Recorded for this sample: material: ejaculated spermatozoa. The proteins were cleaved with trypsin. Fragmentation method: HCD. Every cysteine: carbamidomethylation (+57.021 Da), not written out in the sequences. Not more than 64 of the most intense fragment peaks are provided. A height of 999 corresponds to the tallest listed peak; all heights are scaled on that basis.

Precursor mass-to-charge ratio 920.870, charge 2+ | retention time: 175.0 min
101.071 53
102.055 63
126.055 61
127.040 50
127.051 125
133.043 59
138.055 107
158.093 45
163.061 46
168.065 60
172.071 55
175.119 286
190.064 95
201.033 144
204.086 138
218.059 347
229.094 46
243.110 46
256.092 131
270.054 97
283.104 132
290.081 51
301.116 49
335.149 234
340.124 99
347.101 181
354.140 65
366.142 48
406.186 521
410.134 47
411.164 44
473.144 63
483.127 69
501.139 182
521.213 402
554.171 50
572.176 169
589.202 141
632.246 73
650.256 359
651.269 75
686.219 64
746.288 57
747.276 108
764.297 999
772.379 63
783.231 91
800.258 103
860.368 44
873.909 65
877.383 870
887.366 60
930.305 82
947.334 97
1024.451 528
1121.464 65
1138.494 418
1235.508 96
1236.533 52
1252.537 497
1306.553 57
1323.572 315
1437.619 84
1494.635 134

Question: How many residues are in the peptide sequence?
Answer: Residues: 16.

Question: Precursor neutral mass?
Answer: Taking the proton mass 1.00728 off the m/z and then multiplying by 2 gives 1839.725 Da.

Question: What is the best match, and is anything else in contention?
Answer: GCEGNANNFLNEDACR
How sure: firm

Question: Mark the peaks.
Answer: {"175.119": "y1", "335.149": "y2", "406.186": "y3", "521.213": "y4", "650.256": "y5", "764.297": "y6", "877.383": "y7", "1024.451": "y8", "1138.494": "y9", "1252.537": "y10", "1323.572": "y11", "1437.619": "y12", "1494.635": "y13", "218.059": "b2", "347.101": "b3", "589.202": "b6", "158.093": "y1-NH3", "632.246": "y5-H2O", "746.288": "y6-H2O", "747.276": "y6-NH3", "1121.464": "y9-NH3", "1235.508": "y10-NH3", "1306.553": "y11-NH3", "501.139": "b5-NH3", "572.176": "b6-NH3", "686.219": "b7-NH3", "800.258": "b8-NH3", "947.334": "b9-NH3", "190.064": "a2", "172.071": "GN internal", "229.094": "NN internal", "243.110": "GNA internal", "283.104": "EGN-H2O internal", "290.081": "CE internal", "301.116": "EGN internal", "102.055": "immonium E", "133.043": "immonium C(cam)"}

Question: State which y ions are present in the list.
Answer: y1, y2, y3, y4, y5, y6, y7, y8, y9, y10, y11, y12 and y13.